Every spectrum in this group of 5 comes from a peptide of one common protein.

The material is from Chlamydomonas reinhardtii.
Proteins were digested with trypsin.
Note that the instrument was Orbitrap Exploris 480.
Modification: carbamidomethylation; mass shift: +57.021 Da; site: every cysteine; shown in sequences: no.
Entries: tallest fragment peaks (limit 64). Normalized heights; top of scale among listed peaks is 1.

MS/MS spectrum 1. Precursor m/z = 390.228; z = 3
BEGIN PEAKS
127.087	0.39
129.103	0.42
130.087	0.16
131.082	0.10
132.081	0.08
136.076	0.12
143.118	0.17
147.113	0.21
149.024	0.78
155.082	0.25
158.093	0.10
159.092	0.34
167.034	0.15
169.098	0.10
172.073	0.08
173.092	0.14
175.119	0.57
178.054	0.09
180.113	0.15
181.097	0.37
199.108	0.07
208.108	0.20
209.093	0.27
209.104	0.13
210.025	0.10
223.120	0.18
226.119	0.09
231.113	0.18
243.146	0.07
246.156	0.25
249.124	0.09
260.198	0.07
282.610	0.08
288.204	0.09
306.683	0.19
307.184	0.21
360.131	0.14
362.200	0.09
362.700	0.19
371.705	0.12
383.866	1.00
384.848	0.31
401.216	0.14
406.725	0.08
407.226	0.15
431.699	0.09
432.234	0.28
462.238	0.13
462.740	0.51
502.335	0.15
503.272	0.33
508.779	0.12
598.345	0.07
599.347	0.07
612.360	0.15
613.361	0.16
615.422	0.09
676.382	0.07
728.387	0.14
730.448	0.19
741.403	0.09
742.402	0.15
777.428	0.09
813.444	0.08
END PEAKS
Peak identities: 147.11 = y1 +K, 260.20 = y2 +L, 502.34 = y4 +NK, 615.42 = y5 +L, 730.45 = y6 +D, 155.08 = b2 +GP, 129.10 = y1-H2O, 130.09 = y1-NH3, 503.27 = b10-NH3++, 127.09 = a2
Possible peptides:
#1 GPNGLDLNKLK: 99%

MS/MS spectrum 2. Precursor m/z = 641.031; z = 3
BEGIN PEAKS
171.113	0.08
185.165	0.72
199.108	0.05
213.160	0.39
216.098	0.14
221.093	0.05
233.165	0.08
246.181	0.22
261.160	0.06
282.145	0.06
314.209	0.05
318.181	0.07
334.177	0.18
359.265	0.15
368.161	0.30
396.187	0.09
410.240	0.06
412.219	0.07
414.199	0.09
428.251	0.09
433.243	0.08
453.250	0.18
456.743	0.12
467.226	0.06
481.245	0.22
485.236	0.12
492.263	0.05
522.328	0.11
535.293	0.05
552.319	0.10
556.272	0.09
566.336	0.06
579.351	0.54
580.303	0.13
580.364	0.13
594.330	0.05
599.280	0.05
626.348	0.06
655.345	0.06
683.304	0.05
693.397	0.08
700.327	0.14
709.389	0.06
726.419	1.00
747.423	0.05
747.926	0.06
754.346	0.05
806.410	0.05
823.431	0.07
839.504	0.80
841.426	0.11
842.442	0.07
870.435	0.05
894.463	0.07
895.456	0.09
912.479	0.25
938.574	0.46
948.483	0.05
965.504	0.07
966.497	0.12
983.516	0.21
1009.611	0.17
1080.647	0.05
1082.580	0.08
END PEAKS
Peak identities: 246.18 = y2 +VK, 359.27 = y3 +L, 522.33 = y4 +Y, 579.35 = y5 +G, 726.42 = y6 +F, 839.50 = y7 +I, 938.57 = y8 +V, 1009.61 = y9 +A, 1080.65 = y10 +A, 747.42 = y14++, 213.16 = b2 +VI, 314.21 = b3 +T, 428.25 = b4 +N, 626.35 = b6 +PT, 912.48 = b9 +TNA, 983.52 = b10 +A, 1082.58 = b11 +V, 410.24 = b4-H2O, 709.39 = b7-H2O, 823.43 = b8-H2O, 894.46 = b9-H2O, 895.46 = b9-NH3, 965.50 = b10-H2O, 966.50 = b10-NH3, 185.17 = a2, 171.11 = int(AV), 199.11 = int(PT), 216.10 = int(TN), 221.09 = int(GY), 233.17 = int(IF-CO), 261.16 = int(IF), 318.18 = int(IFG), 334.18 = int(GYL), 368.16 = int(FGY), 414.20 = int(TNPT), 433.24 = int(GYLV), 481.25 = int(IFGY), 485.24 = int(PTTNA), 556.27 = int(PTTNAA), 747.93 = y14++ isotope
Possible peptides:
#1 VITNPTTNAAVIFGYLVK: 99%

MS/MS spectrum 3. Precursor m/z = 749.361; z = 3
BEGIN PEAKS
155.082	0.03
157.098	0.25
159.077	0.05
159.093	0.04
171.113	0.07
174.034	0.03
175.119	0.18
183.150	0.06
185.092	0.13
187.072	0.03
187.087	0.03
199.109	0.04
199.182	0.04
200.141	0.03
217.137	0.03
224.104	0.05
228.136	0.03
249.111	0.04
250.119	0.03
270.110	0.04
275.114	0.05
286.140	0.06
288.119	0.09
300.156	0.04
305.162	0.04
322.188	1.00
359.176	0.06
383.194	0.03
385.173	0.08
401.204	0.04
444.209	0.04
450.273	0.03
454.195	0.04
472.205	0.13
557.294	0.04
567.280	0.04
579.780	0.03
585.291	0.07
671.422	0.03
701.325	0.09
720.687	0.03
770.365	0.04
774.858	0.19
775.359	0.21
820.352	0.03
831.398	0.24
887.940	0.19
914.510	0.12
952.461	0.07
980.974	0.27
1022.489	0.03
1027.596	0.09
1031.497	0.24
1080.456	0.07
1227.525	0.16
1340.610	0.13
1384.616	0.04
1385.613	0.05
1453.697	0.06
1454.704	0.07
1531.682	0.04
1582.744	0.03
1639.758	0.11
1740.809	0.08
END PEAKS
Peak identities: 175.12 = y1 +R, 322.19 = y2 +F, 770.37 = y5 +FWD, 579.78 = y8++ +TMR, 701.33 = y11++ +GGE, 774.86 = y12++ +F, 831.40 = y13++ +I, 887.94 = y14++ +I, 952.46 = y15++ +E, 980.97 = y16++ +G, 1031.50 = y17++ +T, 185.09 = b2 +SP, 286.14 = b3 +T, 472.21 = b5 +GE, 585.29 = b6 +I, 305.16 = y2-NH3, 1384.62 = y11-NH3, 1531.68 = y12-NH3, 1022.49 = y17-H2O++, 454.20 = b5-H2O, 567.28 = b6-H2O, 157.10 = a2, 444.21 = a5, 557.29 = a6, 159.08 = int(TG), 171.11 = int(PT-CO), 187.07 = int(GE), 199.11 = int(PT), 270.11 = int(TGE-H2O), 288.12 = int(TGE), 300.16 = int(GEI), 385.17 = int(PTGE), 401.20 = int(TGEI), 159.09 = imm. W, 775.36 = y12++ isotope, 1385.61 = y11-NH3 isotope
Possible peptides:
#1 SPTGEIIFGGETMRFWDFR: 99%

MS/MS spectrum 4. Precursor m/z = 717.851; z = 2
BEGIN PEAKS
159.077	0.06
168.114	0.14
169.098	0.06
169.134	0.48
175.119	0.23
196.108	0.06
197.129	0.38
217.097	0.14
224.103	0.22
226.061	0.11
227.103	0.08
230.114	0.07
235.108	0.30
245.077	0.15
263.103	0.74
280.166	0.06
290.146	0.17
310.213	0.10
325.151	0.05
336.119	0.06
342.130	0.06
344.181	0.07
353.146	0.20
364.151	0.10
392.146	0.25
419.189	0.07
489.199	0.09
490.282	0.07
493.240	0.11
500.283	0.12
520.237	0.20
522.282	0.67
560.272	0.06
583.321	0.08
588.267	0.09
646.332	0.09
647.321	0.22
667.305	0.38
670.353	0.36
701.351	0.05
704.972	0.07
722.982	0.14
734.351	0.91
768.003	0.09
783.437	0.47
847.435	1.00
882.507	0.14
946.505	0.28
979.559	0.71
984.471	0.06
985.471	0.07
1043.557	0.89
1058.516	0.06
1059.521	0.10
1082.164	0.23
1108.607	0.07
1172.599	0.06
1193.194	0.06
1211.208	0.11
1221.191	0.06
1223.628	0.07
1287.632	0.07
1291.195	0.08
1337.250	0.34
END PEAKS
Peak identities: 344.18 = y3 +PLD, 500.28 = y4 +R, 647.32 = y5 +M[Oxidation], 734.35 = y6 +S, 847.44 = y7 +L, 946.51 = y8 +V, 1043.56 = y9 +P, 522.28 = y9++, 1172.60 = y10 +E, 1287.63 = y11 +D, 263.10 = b2 +FD, 392.15 = b3 +E, 489.20 = b4 +P, 588.27 = b5 +V, 701.35 = b6 +L, 583.32 = y5-CH4SO, 670.35 = y6-CH4SO, 783.44 = y7-CH4SO, 882.51 = y8-CH4SO, 979.56 = y9-CH4SO, 490.28 = y9-CH4SO++, 1108.61 = y10-CH4SO, 1223.63 = y11-CH4SO, 235.11 = a2, 364.15 = a3, 560.27 = a5, 169.13 = int(PV-CO), 197.13 = int(PV), 227.10 = int(EP), 245.08 = int(DE), 310.21 = int(PVL), 342.13 = int(DEP)
Possible peptides:
#1 FDEPVLSM[Oxidation]RPLD: 99%

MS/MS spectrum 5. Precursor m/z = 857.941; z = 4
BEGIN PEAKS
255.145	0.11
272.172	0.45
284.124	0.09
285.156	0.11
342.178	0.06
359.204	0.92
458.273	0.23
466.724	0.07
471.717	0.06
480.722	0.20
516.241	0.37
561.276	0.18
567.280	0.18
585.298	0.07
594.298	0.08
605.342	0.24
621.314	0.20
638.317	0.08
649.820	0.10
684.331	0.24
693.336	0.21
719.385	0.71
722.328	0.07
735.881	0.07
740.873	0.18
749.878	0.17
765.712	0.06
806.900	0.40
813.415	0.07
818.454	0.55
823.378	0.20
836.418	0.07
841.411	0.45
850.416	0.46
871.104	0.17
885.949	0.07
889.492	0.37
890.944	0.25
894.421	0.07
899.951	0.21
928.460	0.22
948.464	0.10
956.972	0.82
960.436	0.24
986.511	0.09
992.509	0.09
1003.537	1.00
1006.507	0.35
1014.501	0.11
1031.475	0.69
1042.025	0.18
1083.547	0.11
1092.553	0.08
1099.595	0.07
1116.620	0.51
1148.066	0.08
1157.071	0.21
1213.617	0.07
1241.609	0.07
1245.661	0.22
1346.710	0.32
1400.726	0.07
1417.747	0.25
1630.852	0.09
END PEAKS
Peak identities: 272.17 = y2 +PR, 359.20 = y3 +S, 458.27 = y4 +V, 605.34 = y5 +F, 719.39 = y6 +N, 818.45 = y7 +V, 889.49 = y8 +A, 1003.54 = y9 +N, 1116.62 = y10 +I, 1245.66 = y11 +E, 1346.71 = y12 +T, 1417.75 = y13 +A, 1630.85 = y16 +GGV, 722.33 = b6, 823.38 = b7 +T, 960.44 = b8 +H, 480.72 = b8++, 1031.48 = b9 +A, 516.24 = b9++, 1241.61 = b11 +PL, 621.31 = b11++, 649.82 = b12++ +G, 693.34 = b13++ +S, 749.88 = b14++ +L, 806.90 = b15++ +N, 850.42 = b16++ +S, 567.28 = b16+++, 899.95 = b17++ +V, 928.46 = b18++ +G, 956.97 = b19++ +G, 638.32 = b19+++, 1006.51 = b20++ +V, 1042.03 = b21++ +A, 1092.55 = b22++ +T, 1157.07 = b23++ +E, 1213.62 = b24++ +I, 871.10 = b26+++ +NA, 255.15 = y2-NH3, 342.18 = y3-NH3, 986.51 = y9-NH3, 1099.60 = y10-NH3, 1400.73 = y13-NH3, 471.72 = b8-H2O++, 684.33 = b13-H2O++, 740.87 = b14-H2O++, 841.41 = b16-H2O++, 890.94 = b17-H2O++, 948.46 = b19-NH3++, 1083.55 = b22-H2O++, 1148.07 = b23-H2O++, 285.16 = int(NAV)
Possible peptides:
#1 RAAEYMTHAPLGSLNSVGGVATEINAVNFVSPR: 99%

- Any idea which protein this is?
  Photosystem II CP43 reaction center protein (psbC, P10898).

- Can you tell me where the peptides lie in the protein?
  VITNPTTNAAVIFGYLVK (186-203), SPTGEIIFGGETMRFWDFR (332-350), GPNGLDLNKLK (359-369), RAAEYMTHAPLGSLNSVGGVATEINAVNFVSPR (379-411), FDEPVLSMRPLD (450-461).

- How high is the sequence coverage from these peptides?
  They account for 93 of the protein's 461 residues (20%).